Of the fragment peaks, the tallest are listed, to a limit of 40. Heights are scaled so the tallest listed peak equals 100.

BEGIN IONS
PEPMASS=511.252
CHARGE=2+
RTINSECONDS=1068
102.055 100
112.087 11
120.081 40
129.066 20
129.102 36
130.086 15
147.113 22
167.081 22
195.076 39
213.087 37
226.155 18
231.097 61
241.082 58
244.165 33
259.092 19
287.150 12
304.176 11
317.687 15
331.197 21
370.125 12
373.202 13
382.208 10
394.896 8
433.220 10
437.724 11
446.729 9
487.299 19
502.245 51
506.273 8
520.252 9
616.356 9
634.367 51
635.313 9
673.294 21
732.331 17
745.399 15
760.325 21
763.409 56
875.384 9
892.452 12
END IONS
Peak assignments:
* 147.113 = y1
* 244.165 = y2
* 331.197 = y3
* 487.299 = y4
* 634.367 = y5
* 317.687 = y5++
* 763.409 = y6
* 382.208 = y6++
* 892.452 = y7
* 446.729 = y7++
* 259.092 = b2
* 875.384 = b7
* 129.102 = y1-H2O
* 130.086 = y1-NH3
* 226.155 = y2-H2O
* 616.356 = y5-H2O
* 745.399 = y6-H2O
* 373.202 = y6-H2O++
* 437.724 = y7-H2O++
* 241.082 = b2-H2O
* 370.125 = b3-H2O
* 673.294 = b5-H2O
* 760.325 = b6-H2O
* 102.055 = a1
* 231.097 = a2
* 502.245 = parent-H2O++
* 304.176 = internal FR
* 433.220 = internal EFR
* 520.252 = internal EFRS
* 112.087 = immonium R-NH3
* 120.081 = immonium F
First choice: EEEFRSPK, probability 99%
PTMs: none; Calculated mass: 1020.4876 Da; Protein: Inter-alpha-trypsin inhibitor heavy chain 4 (ITIH4, A0A3Q2H3F6); Position in protein: 606-613; Species: Equus caballus; Neutral mass: 1020.489 Da; Order not fixed by the main ion series: none

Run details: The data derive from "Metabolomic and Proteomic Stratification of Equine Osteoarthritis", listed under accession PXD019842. Sample species: Equus caballus. Recorded for this sample: material: synovial fluid; extract: ProteoMiner depleted. The digestion used trypsin. The mass spectrometer used for acquisition was Q Exactive.